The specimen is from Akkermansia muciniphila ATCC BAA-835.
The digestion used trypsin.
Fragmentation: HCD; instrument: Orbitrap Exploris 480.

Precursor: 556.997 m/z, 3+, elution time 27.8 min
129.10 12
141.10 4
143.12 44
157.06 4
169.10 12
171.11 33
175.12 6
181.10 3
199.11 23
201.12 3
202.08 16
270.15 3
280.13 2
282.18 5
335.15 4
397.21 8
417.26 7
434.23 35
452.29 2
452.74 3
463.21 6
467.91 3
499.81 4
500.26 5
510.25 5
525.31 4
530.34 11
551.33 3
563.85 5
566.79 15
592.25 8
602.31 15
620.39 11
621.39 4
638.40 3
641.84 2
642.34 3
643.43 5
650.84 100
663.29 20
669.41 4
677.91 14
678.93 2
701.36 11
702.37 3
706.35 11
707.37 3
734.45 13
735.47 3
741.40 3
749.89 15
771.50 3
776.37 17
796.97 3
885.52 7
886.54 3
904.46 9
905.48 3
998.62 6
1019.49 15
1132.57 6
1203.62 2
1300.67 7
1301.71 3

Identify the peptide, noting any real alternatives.
SNLDLKLNQLINKR
Confidence: very strong, 99%

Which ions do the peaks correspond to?
y1+ 175.12, b2+ 202.08, y3+ 417.26, y8++ 499.81, y4+ 530.34, prec-NH3+++ 551.33, y9++ 563.85, y10++ 620.39, y5+ 643.43, y11-NH3++ 669.41, y11++ 677.91, y12++ 734.45, y7+ 885.52, y8+ 998.62
Further peaks fit a co-eluting peptide: GIPTPAIDKLAEQGCR, charge 3, m/z 556.96; its peaks: b2+ 171.11, y4+ 463.21, y5+ 592.25, y6+ 663.29, y7+ 776.37, y8+ 904.46, y9+ 1019.49, y10+ 1132.57, y11+ 1203.62, y12+ 1300.67